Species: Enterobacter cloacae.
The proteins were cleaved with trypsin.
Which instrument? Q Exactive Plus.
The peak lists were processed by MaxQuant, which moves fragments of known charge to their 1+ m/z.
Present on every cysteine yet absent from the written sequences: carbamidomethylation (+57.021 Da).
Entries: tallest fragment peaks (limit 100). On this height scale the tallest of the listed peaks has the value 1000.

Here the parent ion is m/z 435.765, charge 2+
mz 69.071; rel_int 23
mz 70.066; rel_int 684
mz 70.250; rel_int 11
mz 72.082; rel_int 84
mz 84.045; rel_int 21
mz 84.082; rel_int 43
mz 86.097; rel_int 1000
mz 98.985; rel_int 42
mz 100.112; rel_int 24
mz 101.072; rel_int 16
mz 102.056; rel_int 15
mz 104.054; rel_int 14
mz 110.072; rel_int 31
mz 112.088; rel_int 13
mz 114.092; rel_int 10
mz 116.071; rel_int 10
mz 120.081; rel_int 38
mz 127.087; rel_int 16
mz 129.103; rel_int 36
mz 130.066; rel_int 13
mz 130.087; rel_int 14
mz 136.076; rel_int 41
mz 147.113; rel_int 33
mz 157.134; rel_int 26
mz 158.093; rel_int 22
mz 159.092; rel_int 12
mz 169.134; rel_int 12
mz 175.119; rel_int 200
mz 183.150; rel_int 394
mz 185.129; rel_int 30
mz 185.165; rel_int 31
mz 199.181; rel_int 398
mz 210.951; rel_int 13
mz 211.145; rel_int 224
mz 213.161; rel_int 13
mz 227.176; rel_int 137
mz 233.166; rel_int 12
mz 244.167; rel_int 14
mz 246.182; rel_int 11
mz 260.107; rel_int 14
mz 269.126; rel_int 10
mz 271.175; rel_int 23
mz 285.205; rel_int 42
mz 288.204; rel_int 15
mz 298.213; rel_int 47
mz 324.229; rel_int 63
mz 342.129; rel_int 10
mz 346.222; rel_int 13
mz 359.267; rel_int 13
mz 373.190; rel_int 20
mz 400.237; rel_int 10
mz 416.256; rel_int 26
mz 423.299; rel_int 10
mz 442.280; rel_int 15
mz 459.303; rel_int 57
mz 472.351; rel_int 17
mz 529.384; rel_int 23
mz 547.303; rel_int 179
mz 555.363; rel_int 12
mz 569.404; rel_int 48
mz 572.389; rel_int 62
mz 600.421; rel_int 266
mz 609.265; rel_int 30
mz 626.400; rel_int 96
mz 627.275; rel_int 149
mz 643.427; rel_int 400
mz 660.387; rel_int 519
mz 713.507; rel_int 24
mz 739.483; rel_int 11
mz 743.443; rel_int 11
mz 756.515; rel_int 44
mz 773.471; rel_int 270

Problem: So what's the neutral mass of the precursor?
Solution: That works out to 869.515 Da: (m/z − 1.00728) × 2.

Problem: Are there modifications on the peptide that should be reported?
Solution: None to report.

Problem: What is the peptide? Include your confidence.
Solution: PLLMQIR (prob. 99%)

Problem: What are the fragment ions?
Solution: 70.066 [P immonium], 84.045 [Q-NH3 immonium], 86.097 [L/I immonium], 101.072 [Q immonium], 104.054 [M immonium], 112.088 [R-NH3 immonium], 158.093 [y1-NH3], 175.119 [y1], 183.150 [a2], 199.181 [int(LL-CO)], 211.145 [b2], 227.176 [int(LL)], 260.107 [int(MQ)], 271.175 [y2-NH3], 288.204 [y2], 324.229 [b3], 373.190 [int(LMQ)], 547.303 [y4], 660.387 [y5], 773.471 [y6]

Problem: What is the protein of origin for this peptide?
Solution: Thioesterase 1/protease 1/lysophospholipase L1 (tesA, A0A157IPH4), residues 322 to 328 (not unique: other genes encoding it, 7).

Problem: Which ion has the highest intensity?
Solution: For m/z 86.097, the assignment is L/I immonium: the immonium ion of leucine or isoleucine.

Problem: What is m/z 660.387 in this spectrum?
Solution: The ion observed at m/z 660.387 is y5. It represents the last 5 residues (LMQIR), charge 1+.